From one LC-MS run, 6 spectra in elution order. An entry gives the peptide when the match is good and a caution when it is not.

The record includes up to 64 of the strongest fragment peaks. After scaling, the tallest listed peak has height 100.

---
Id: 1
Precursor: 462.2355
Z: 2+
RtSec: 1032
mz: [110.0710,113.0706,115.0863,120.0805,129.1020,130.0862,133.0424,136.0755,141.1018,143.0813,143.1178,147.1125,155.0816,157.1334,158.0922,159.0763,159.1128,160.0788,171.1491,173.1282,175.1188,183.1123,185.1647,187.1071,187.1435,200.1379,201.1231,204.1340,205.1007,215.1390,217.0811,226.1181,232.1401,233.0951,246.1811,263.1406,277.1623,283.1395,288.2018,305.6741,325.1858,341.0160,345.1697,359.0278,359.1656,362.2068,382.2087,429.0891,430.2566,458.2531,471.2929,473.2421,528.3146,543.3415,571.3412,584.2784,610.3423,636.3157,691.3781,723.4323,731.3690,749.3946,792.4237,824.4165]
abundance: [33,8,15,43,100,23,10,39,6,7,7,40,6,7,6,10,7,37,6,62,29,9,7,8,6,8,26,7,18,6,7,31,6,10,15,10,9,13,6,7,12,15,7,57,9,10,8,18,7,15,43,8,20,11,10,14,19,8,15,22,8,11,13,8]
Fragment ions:
* 129.1020 = y1-H2O+
* 471.2929 = y4+
* 147.1125 = y1+
* 136.0755 = Imm-Y
* 130.0862 = y1-NH3+
* 205.1007 = a2+
* 691.3781 = y6+
* 246.1811 = y2+
* 792.4237 = y7+
* 325.1858 = int PQV
* 233.0951 = b2+
Candidates:
1. MTGYPQVK (confidence 0.80)
Further peaks fit a co-eluting peptide: RGMILC(+57.02)KPGQVK, 3+, precursor 462.93. Ions: b3+ 345.1697, b4+ 458.2531, y5+ 528.3146, b5+ 571.3412, b6+ 731.3690

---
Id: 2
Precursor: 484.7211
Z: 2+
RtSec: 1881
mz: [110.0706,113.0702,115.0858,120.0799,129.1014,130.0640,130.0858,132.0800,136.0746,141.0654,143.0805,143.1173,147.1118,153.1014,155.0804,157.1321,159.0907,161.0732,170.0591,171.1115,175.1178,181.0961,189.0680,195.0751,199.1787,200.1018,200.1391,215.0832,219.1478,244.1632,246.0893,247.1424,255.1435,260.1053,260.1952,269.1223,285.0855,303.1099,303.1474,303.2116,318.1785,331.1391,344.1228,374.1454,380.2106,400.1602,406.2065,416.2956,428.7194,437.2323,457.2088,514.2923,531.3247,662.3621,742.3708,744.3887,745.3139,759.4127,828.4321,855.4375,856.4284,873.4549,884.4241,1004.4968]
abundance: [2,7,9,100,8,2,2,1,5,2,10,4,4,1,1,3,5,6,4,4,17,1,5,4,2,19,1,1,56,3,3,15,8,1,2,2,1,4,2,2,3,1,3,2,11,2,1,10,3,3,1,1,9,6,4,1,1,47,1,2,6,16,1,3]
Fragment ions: nothing assigned
Candidates: unassigned
Part of the spectrum fits: FVAAGMNPMDLKR, 3+, precursor 483.91. Ions: y1+ 175.1178, b2+ 247.1424, y2+ 303.2116, b3+ 318.1785, y3+ 416.2956, y4+ 531.3247, y5+ 662.3621, y6+ 759.4127, y7+ 873.4549, y8+ 1004.4968

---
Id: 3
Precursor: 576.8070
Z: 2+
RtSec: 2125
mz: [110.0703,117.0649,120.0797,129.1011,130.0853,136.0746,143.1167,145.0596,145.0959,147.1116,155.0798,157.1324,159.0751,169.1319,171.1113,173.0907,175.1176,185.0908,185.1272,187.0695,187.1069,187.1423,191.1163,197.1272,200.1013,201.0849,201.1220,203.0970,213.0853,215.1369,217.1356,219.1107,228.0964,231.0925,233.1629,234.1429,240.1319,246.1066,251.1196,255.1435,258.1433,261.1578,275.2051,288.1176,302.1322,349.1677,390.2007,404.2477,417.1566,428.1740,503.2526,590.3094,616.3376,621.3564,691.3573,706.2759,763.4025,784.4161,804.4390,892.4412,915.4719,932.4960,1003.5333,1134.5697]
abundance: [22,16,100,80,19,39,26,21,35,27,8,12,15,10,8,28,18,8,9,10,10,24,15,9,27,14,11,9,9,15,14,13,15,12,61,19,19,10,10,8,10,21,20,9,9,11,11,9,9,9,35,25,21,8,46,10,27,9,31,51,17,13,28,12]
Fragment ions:
* 120.0797 = Imm-F
* 233.1629 = a2+
* 892.4412 = y8+
* 503.2526 = y5+
* 763.4025 = y7+
* 261.1578 = b2+
* 616.3376 = y6+
* 240.1319 = int IGS-H2O
* 175.1176 = y1+
* 390.2007 = b3+
* 258.1433 = int IGS
* 255.1435 = y2-NH3+
Candidates:
1. FIEFIGSSPR (confidence 0.85)
Further peaks fit a co-eluting peptide: SGTEAFMAQLTGEEKK, 3+, precursor 576.28. Ions: b2+ 145.0596, y1+ 147.1116, b3+ 246.1066, y2+ 275.2051, y3+ 404.2477, y5+ 590.3094, y6+ 691.3573, y7+ 804.4390, y8+ 932.4960, y9+ 1003.5333, y10+ 1134.5697

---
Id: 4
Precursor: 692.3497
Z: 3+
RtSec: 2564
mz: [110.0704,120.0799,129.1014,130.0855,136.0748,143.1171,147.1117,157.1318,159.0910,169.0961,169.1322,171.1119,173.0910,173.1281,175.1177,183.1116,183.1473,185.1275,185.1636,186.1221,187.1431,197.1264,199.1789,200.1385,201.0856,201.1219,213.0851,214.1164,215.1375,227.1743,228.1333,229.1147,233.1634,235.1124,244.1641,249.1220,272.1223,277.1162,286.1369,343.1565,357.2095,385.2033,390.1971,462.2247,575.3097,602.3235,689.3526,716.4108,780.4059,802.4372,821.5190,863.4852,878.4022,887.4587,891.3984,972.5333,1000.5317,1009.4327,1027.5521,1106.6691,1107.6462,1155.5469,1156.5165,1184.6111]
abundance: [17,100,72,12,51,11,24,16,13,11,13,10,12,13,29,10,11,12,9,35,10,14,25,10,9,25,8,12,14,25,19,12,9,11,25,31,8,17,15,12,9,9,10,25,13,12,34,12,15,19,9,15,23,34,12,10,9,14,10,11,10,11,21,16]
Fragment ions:
* 186.1221 = a2+
* 689.3526 = y6+
* 175.1177 = y1+
* 462.2247 = y4+
* 802.4372 = y7+
* 110.0704 = Imm-H
* 1184.6111 = y11+
* 286.1369 = int DGL
* 575.3097 = y5+
* 159.0910 = Imm-W
* 214.1164 = b2+
* 891.3984 = b7+
* 343.1565 = b3+
* 972.5333 = y9+
Candidates:
1. NVEPHWQPDGLLNIASER (confidence 0.99)

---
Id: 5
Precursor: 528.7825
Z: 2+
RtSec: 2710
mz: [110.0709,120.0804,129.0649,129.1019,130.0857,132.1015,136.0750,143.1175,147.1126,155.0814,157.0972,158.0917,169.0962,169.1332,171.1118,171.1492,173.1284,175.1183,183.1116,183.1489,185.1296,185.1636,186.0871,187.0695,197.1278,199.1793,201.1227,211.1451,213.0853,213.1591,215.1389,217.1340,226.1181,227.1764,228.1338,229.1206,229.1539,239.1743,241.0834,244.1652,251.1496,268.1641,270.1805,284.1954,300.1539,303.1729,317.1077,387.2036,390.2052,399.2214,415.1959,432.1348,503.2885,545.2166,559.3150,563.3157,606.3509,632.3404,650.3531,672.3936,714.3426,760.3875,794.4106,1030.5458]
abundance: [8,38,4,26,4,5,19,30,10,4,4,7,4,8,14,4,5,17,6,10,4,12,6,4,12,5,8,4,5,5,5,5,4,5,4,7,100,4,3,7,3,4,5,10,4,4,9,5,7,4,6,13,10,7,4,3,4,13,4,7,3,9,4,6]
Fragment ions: nothing assigned
Candidates: unassigned

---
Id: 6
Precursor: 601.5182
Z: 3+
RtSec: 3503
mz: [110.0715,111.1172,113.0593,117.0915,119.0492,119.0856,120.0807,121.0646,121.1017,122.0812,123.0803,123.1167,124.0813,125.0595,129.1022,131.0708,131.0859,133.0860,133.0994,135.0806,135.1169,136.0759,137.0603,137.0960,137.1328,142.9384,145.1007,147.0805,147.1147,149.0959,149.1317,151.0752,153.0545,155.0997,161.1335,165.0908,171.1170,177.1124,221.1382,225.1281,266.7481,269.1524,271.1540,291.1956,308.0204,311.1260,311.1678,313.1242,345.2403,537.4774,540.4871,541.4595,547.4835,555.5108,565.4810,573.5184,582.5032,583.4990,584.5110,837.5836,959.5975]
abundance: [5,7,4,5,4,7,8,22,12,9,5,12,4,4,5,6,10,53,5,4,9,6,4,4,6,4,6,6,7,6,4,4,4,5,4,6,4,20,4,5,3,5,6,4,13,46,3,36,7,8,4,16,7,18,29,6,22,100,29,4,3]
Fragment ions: nothing assigned
Candidates: no reliable match

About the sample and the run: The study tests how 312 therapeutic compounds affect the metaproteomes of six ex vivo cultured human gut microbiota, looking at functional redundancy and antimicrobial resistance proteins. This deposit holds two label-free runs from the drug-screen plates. Experimental condition: organism: human gut metagenome; material: feces (ex vivo cultured gut microbiota). Proteins were digested with trypsin. Precursors were fragmented using HCD; instrument: Orbitrap Exploris 480.